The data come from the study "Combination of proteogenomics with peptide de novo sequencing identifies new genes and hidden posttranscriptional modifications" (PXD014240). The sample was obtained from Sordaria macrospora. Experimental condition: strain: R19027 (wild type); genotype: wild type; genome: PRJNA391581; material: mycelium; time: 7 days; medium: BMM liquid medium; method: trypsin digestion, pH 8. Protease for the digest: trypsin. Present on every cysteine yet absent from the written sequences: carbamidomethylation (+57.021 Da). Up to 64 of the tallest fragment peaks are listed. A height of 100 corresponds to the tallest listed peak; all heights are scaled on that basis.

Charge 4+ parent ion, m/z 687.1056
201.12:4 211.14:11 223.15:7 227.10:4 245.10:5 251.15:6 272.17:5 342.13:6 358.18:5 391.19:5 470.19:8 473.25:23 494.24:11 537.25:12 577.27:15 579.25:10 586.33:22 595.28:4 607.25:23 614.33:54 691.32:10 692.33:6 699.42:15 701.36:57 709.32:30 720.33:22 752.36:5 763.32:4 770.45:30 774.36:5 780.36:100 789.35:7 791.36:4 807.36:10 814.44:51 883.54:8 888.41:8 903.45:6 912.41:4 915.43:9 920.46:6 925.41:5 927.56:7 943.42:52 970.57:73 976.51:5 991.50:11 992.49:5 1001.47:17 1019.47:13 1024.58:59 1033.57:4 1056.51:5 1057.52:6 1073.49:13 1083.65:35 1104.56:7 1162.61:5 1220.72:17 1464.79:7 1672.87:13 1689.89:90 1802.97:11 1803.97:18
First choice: HIDQTNAYLPEDQHISIALINSPR (prob. 99%)
Theoretical neutral mass: 2744.3882 Da
Error: +1.9 ppm
Matched intensity: 63%
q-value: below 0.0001
Protein match: Fatty acid synthase subunit beta (SMACR_00840, A0A8S8ZKQ6)
Residues: 364-387
Protein's organism: Sordaria macrospora
Residues the ladder does not order: H1-I2, D3-Q4, P10-Q13, N21-S22, P23-R24
Peak assignments: IS internal = 201.12; LP internal = 211.14; a2 = 223.15; PE internal = 227.10; b2 = 251.15; y2 = 272.17; PED internal = 342.13; PEDQ internal = 470.19; y4 = 473.25; b4 = 494.24; b5-18 = 577.27; y5 = 586.33; b5 = 595.28; PEDQH internal = 607.25; b6-18 = 691.32; y6 = 699.42; b6 = 709.32; PEDQHI internal = 720.33; a7 = 752.36; y7 = 770.45; b7 = 780.36; y8 = 883.54; b15(2+) = 888.41; a8 = 915.43; b8-18 = 925.41; b8 = 943.42; y9 = 970.57; b9 = 1056.51; y10 = 1083.65; y11 = 1220.72; y15-17 = 1672.87; y15 = 1689.89; y16 = 1802.97; y16 isotope = 1803.97